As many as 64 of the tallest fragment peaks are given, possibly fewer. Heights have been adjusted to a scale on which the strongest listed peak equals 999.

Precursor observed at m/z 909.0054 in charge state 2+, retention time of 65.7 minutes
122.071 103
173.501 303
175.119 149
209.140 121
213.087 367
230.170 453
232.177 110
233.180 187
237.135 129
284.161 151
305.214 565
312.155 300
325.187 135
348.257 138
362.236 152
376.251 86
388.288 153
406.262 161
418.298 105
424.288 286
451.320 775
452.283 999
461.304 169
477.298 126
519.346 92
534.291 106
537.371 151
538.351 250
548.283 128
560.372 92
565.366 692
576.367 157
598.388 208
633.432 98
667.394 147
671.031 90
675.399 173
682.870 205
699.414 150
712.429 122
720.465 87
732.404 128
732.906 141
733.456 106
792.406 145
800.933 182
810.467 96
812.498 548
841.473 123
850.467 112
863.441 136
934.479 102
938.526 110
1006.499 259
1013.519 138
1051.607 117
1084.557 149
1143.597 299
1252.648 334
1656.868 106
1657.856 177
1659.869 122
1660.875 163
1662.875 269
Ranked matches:
* (tmtpro)-FLPAAGDENFK(tmtpro), probability 99%
Modifications: a TMTpro tag on the N-terminus and a TMTpro tag on K11
Molecular formula: C72[13C]14H131N15[15N]4O23
Calculated mass: 1816.0016 Da
Error: -3.0 ppm
Explained intensity: 35%
Ion assignments: 451.32 (y1 +K(tmtpro)); 598.39 (y2 +F); 712.43 (y3 +N); 841.47 (y4 +E); 1013.52 (y6 +GD); 1084.56 (y7 +A); 1252.65 (y9 +PA); 452.28 (b1 +(tmtpro)-F); 565.37 (b2 +L); 733.46 (b4 +PA); 424.29 (a1); 537.37 (a2); 305.21 (intact tag)

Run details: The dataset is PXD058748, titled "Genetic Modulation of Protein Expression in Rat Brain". The sample under study is from Rattus norvegicus. Digestion enzyme: trypsin. These are HCD spectra acquired on Orbitrap Fusion.